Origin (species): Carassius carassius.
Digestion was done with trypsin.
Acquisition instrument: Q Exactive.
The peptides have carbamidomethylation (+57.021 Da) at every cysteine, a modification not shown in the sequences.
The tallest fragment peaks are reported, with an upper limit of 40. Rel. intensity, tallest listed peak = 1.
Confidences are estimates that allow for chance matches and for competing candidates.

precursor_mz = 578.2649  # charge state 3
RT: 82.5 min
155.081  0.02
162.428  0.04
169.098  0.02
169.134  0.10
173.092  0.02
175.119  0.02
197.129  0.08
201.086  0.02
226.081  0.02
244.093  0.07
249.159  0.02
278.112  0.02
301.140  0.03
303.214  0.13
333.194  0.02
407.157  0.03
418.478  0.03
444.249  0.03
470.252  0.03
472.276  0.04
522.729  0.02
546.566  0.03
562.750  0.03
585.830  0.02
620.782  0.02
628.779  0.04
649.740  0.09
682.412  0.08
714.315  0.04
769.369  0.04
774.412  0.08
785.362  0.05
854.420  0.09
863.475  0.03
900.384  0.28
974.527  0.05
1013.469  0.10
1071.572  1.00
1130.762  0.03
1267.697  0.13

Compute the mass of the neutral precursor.
With 1.00728 as the proton mass, (m/z − 1.00728) × 3 = 1731.773 Da.

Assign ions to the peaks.
y2 333.194, y3 470.252, y5 714.315, y6 785.362, y7 900.384, y8 1013.469, y10 2+ 628.779, b2 201.086, y9-H2O 2+ 562.750, a2 173.092, int YNE 407.157

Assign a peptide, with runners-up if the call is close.
- EALYNELDAEDHWK - 99%

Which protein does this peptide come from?
Voltage-dependent P/Q-type calcium channel subunit alpha-1A (cacna1ab, A0A6P6QCF3, Carassius auratus), residues 946 to 959; the same sequence is also encoded elsewhere (other genes: 2).

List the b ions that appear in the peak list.
b2.

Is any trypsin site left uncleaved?
No, none.

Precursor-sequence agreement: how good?
The theoretical value, m/z 578.2653, yields a relative error of -0.7 ppm.